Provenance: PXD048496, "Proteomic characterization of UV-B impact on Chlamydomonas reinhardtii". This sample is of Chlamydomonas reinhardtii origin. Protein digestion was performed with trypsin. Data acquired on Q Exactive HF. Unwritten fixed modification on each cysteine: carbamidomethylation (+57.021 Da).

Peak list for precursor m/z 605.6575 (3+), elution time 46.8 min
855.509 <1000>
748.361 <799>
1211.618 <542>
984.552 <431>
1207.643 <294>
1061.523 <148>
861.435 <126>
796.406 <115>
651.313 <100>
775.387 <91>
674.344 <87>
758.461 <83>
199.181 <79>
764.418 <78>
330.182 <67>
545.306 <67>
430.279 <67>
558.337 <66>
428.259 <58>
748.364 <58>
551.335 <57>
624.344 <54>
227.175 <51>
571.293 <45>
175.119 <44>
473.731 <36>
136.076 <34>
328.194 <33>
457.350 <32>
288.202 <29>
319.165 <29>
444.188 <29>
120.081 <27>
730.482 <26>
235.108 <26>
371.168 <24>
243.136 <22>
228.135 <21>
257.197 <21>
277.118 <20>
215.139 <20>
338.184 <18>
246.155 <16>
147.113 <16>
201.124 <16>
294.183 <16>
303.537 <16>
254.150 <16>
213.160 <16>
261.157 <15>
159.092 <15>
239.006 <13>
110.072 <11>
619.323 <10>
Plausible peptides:
1. GQAALVTLGGATTEAGELR | probable, 90%
Modified residues: none
Molecular formula: C76H131N23O28
Calculated mass: 1813.9534 Da
Explained intensity: 10%
Bond coverage: 6 of 18
Source protein: Uncharacterized protein (CHLRE_16g696000v5, A0A2K3CS95)
Position in protein: 1068-1086
Organism: Chlamydomonas reinhardtii
Order taken from the database: G1-L8, G9-T12, A15-E17
Annotated peaks: y1 (175.119), y2 (288.202), y5 (545.306), b7-NH3 (624.344), y6 (674.344), y7 (775.387), y11 (1061.523)